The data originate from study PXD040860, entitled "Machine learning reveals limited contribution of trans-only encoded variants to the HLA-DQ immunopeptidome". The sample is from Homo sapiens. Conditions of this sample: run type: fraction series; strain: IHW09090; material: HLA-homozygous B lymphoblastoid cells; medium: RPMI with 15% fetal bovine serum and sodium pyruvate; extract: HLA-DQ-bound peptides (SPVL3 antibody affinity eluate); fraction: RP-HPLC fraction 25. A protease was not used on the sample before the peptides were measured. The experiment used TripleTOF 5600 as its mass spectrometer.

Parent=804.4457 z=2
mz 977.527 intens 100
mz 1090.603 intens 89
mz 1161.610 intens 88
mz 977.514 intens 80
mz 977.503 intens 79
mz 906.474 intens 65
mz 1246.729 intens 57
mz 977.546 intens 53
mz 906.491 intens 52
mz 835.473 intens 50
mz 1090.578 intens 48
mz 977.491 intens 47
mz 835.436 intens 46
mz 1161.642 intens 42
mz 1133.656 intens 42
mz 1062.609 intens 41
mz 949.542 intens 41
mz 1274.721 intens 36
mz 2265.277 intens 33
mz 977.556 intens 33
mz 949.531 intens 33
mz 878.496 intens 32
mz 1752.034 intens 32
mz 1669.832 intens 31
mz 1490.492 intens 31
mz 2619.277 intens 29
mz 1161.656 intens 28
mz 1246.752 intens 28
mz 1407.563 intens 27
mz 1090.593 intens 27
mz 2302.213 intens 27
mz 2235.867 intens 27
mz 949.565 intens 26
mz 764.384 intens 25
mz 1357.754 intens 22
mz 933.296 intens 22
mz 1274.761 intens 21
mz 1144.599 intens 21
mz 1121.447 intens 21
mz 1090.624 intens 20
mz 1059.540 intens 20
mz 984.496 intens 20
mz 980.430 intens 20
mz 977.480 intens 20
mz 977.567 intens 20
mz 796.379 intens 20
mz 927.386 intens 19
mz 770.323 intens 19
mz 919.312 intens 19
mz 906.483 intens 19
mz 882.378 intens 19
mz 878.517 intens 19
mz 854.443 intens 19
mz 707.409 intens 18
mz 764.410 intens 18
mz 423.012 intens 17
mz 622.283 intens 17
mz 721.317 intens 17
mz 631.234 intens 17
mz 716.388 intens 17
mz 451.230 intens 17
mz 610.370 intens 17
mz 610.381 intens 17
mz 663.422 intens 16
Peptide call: [Gln->pyro-Glu]-QPLRSAAGAAALALTVD (confident, 99%)
PTMs: cyclisation to pyroglutamate on the N-terminus; Elemental formula: C70H118N20O23; Calculated mass: 1606.8679 Da; Precursor mass error: +5.6 ppm; Bonds covered: 7 of 16; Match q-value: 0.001; Protein: Tumor necrosis factor ligand superfamily member 9 (TNFSF9, P41273); Organism: Homo sapiens; Observed mass: 1606.877 Da
Peak assignments: {"764.410": "b8", "835.436": "b9", "878.496": "a10", "906.483": "b10", "949.531": "a11", "977.514": "b11", "1062.609": "a12", "1090.603": "b12", "1133.656": "a13", "1144.599": "b13-NH3", "1161.642": "b13", "1246.729": "a14", "1274.721": "b14", "1357.754": "b15-H2O"}